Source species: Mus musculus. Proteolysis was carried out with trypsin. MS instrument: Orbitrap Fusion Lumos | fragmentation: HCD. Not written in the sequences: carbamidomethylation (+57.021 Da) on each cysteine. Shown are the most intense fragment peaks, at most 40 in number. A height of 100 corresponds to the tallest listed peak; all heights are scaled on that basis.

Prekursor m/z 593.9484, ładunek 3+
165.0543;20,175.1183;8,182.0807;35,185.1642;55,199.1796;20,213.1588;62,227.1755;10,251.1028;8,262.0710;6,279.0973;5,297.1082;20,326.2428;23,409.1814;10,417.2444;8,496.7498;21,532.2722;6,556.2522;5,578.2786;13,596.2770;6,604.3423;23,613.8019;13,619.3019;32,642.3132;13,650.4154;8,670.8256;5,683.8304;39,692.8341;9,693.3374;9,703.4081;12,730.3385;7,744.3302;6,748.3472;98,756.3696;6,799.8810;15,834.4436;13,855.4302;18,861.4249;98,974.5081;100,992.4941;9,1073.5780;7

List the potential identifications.
1) AEAHFSLVHYAGTVDY [99%]

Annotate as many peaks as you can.
182.0807 -> y1, 279.0973 -> y2-H2O, 297.1082 -> y2, 409.1814 -> b4, 496.7498 -> b9++, 556.2522 -> b5, 578.2786 -> b10++, 613.8019 -> b11++, 642.3132 -> b12++, 683.8304 -> b13-H2O++, 692.8341 -> b13++, 693.3374 -> b13++ M+1, 756.3696 -> b7, 799.8810 -> b15++, 855.4302 -> b8, 992.4941 -> b9

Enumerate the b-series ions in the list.
b4, b5, b7, b8, b9, b10, b11, b12, b13 and b15.

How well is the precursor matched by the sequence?
Calculated m/z: 593.9494; error: -1.7 ppm.

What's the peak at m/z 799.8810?
Ion: b15++. m/z: 799.8810. Corresponds to the first 15 residues (AEAHFSLVHYAGTVD), charge 2+.